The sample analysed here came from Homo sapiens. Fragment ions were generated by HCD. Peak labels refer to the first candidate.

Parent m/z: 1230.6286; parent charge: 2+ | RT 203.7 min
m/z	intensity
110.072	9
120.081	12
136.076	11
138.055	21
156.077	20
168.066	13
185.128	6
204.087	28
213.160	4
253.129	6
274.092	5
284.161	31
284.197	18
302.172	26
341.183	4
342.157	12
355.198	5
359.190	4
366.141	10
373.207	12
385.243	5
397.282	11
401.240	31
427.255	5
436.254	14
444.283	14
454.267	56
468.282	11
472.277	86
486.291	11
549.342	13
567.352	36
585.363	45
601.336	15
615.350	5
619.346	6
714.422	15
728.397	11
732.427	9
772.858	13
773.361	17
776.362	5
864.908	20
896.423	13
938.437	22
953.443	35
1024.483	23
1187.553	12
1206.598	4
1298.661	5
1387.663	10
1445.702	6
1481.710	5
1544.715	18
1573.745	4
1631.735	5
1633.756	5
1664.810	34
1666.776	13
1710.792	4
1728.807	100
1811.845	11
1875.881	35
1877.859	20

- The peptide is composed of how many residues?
  22 amino acid residues.

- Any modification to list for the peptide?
  Yes, the peptide bears oxidation on M11.

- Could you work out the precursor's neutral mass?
  2459.243 Da, the result of (m/z minus 1.00728) times 2.

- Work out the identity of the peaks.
  y15 1728.807, b5 472.277, b5-H2O 454.267, b6 585.363, b6-H2O 567.352, y8 953.443, y16 1875.881, y15-CH4SO 1664.810, b4 401.240, b3-H2O 284.161, b3 302.172, y9 1024.483, y16++ 938.437, y1 156.077, y15++ 864.908, y13 1544.715, int(IVA) 284.197, y13++ isotope 773.361, b7-H2O 714.422, a5 444.283, y7 896.423, y13++ 772.858, y10 1187.553, y2 342.157, immonium F 120.081, int(IVAI) 397.282, immonium Y 136.076, b7 732.427, immonium H 110.072, int(AI) 185.128, y14 1631.735, int(TIVA) 385.243, y15-H2O 1710.792, int(IV) 213.160

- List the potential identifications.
  STIVAIFPSPM[+15.9949]LYAGPTEVQWH
Posterior probability: 99%

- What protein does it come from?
  Bifunctional 3'-phosphoadenosine 5'-phosphosulfate synthase 2 (PAPSS2, O95340), residues 475 to 496.

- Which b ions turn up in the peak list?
  b3, b4, b5, b6 and b7.

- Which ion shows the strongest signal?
  The ion at m/z 1728.807 is y15, corresponding to the last 15 residues (PSPMLYAGPTEVQWH), charge 1+.